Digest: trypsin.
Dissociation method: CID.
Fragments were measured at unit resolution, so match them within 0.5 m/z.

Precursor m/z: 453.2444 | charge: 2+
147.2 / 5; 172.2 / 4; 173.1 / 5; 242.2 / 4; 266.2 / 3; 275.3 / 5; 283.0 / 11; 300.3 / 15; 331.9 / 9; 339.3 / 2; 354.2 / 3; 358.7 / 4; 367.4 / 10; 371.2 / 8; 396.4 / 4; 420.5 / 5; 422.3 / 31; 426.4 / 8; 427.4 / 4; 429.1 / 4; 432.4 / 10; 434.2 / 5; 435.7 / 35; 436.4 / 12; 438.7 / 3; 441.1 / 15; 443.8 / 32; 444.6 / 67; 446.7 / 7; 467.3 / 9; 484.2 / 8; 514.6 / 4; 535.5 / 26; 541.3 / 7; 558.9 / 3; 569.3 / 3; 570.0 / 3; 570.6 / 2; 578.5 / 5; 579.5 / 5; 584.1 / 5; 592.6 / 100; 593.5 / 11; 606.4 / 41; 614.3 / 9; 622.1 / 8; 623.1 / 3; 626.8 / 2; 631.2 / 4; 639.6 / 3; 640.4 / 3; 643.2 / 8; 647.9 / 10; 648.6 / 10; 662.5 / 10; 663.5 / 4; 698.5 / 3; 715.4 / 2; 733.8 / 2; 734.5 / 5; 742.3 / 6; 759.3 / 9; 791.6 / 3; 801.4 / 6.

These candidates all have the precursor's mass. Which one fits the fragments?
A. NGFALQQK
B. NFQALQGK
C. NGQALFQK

Choice C (NGQALFQK).

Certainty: almost certain
What each peak is: 147.2 [y1]; 172.2 [b2]; 275.3 [y2]; 283.0 [b3-17]; 300.3 [b3]; 354.2 [b4-17]; 371.2 [b4]; 422.3 [y3]; 444.6 [prec-18^2+]; 467.3 [b5-17]; 484.2 [b5]; 535.5 [y4]; 606.4 [y5]; 614.3 [b6-17]; 734.5 [y6]; 742.3 [b7-17]; 759.3 [b7]; 791.6 [y7]